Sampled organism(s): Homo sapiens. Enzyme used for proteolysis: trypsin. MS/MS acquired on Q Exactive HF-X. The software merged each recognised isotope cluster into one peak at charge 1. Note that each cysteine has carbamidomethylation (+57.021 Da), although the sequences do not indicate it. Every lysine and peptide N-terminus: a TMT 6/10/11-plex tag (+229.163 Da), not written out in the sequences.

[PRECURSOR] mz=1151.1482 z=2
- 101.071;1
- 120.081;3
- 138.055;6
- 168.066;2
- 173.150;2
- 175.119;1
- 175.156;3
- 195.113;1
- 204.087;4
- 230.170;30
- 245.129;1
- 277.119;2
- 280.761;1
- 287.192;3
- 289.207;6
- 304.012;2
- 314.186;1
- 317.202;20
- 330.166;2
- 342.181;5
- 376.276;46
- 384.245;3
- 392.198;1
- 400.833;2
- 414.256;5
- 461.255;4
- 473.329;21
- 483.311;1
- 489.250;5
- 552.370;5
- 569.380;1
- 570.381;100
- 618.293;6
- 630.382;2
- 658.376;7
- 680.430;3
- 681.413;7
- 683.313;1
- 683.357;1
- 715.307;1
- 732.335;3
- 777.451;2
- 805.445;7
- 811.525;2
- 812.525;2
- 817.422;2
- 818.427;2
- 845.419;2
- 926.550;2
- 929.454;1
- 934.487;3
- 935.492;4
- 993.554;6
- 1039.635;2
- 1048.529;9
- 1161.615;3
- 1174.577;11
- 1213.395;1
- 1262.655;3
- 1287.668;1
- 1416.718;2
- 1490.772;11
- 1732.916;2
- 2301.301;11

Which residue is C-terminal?
K (lysine).

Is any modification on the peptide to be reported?
Modifications to report: none.

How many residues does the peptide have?
16 amino acid residues.

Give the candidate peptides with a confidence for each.
SPPFFENLTLDLQPPK
Certainty: 99%

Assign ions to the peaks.
101.071 (imm(Q)), 120.081 (imm(F)), 195.113 (int. PP), 230.170 (whole tag), 245.129 (int. PF), 277.119 (int. FE), 289.207 (a1), 317.202 (b1), 330.166 (int. TLD), 342.181 (int. PPF), 376.276 (y1), 392.198 (int. PFF), 414.256 (b2), 473.329 (y2), 483.311 (a3), 489.250 (int. PPFF), 552.370 (y3-H2O), 570.381 (y3), 618.293 (int. PPFFE), 630.382 (a4), 658.376 (b4), 680.430 (y4-H2O), 681.413 (y4-NH3), 732.335 (int. PPFFEN), 777.451 (a5), 805.445 (b5), 811.525 (y5), 926.550 (y6), 934.487 (b6), 935.492 (b6 isotope), 1039.635 (y7), 1048.529 (b7), 1161.615 (b8), 1262.655 (b9), 1490.772 (b11), 2301.301 (parent)